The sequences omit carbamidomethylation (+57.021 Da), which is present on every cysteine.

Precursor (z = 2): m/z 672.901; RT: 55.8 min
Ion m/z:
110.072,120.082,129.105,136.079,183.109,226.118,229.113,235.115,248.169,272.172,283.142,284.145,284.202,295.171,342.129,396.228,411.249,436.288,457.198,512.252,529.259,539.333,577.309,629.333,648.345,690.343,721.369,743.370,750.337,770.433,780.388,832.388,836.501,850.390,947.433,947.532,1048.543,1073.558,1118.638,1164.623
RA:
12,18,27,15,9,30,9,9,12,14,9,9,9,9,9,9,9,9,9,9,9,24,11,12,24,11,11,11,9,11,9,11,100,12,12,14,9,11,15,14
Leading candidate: LLGPQPTVPGLPR, probability 0.90
Modifications: none
Chemical formula: C62H105N17O16
Calculated monoisotopic mass: 1343.7925 Da
Explained intensity: 33%
Bonds covered: 5 of 12
Stretches of unproven order: P4-Q5, P6-V8, P9-L11, P12-R13
Peak assignments: y2+ (272.17) | int GPQ (283.14) | b3+ (284.20) | int LGPQ (396.23) | y5+ (539.33) | y8+ (836.50) | y9-NH3+ (947.53) | y11+ (1118.64)

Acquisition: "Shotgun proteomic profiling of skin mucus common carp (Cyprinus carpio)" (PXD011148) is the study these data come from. Organism(s): Cyprinus carpio. Conditions of this sample: material: skin mucus; treatment: Ichthyophthirius multifiliis exposure by cohabitation; time: 9 days post-exposure; group: exposed 9 days. Proteins were digested with trypsin. Spectrometer: TripleTOF 5600.